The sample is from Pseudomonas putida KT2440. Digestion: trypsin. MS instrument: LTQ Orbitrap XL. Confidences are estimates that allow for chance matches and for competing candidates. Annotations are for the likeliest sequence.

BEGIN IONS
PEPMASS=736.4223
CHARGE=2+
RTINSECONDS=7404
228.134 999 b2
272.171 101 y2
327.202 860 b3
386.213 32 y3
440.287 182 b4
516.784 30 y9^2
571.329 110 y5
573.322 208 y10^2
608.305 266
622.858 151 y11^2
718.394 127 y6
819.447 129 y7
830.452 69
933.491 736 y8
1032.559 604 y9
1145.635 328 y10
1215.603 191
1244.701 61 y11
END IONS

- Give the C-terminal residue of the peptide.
  R, that is, arginine.

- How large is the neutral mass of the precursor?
  1470.830 Da [(m/z − 1.00728) × 2].

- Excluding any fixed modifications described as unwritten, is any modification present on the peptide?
  None.

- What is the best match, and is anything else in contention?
  LNVLVNTFGKNPR (confidence 0.99)

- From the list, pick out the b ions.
  b2, b3 and b4.